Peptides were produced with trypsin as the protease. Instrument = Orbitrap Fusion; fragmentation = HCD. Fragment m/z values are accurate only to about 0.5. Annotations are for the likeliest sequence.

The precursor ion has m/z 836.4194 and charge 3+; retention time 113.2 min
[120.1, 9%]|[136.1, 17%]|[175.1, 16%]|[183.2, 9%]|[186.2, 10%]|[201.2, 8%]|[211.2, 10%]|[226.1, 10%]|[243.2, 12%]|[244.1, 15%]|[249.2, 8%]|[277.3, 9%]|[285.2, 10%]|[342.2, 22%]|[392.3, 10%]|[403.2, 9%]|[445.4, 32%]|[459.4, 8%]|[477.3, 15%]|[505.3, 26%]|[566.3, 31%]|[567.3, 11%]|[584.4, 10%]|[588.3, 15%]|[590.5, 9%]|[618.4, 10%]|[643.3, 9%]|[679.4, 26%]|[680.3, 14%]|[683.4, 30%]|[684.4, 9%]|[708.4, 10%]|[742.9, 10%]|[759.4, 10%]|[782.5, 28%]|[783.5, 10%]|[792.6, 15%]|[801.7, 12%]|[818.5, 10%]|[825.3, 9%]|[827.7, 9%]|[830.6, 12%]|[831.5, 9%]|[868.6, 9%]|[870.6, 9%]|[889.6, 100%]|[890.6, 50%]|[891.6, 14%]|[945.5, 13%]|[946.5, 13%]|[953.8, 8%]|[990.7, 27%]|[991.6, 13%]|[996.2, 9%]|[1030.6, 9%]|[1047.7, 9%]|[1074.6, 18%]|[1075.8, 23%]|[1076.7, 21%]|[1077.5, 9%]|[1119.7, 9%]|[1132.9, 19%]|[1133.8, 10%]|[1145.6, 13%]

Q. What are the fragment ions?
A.
ion	m/z
immonium F	120.1
immonium Y	136.1
y_1	175.1
b_2-H2O	243.2
b_6++	342.2
y_3	403.2
y_7++	445.4
y_4	566.3
y_4 13C	567.3
b_5	584.4
y_5	679.4
y_5 13C	680.3
b_6	683.4
b_6 13C	684.4
b_13++	759.4
b_7	782.5
b_7 13C	783.5
y_6	792.6
p-H2O+++	830.6
y_7	889.6
y_7 13C	890.6
b_8	945.5
y_8	990.7
y_8 13C	991.6
b_9	1074.6
y_9	1119.7
b_10	1145.6

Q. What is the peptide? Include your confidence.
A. LFDAHVVYEAENETPLLYIDR
Estimated confidence: confident, 99%

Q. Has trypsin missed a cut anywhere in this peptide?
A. None.